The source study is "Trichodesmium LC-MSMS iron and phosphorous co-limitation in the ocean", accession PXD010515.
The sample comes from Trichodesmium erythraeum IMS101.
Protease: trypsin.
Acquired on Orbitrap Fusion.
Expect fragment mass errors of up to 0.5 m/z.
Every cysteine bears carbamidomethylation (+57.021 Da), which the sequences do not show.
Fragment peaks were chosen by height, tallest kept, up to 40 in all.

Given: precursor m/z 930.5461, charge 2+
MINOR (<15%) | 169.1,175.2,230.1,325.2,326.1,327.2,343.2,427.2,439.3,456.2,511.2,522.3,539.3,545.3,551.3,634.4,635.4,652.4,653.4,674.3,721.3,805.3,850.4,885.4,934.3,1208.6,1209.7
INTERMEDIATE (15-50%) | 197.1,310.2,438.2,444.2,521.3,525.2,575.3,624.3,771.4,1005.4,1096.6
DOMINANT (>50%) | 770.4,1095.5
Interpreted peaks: {"545.3": "y5+", "770.4": "y7+ +PQ", "885.4": "y8+ +D", "1095.5": "y10+ +PL", "1208.6": "y11+ +L", "197.1": "b2+ +PV", "310.2": "b3+ +I", "438.2": "b4+ +Q", "539.3": "b5+ +T", "652.4": "b6+ +L", "521.3": "b5-H2O+", "634.4": "b6-H2O+", "169.1": "a2+", "511.2": "a5+", "624.3": "a6+", "439.3": "b4+ isotope", "771.4": "y7+ isotope", "1096.6": "y10+ isotope", "1209.7": "y11+ isotope"}
Putative peptide: PVIQTLLPLDPQGLEVK
Match probability: 99%
Modifications: none | Chemical formula: C86H146N20O25 | Calculated monoisotopic mass: 1859.0768 Da | Precursor mass error: +0.5 ppm | Cleavages seen: 9 of 16 | Protein's organism: Trichodesmium erythraeum | Neutral mass: 1859.078 Da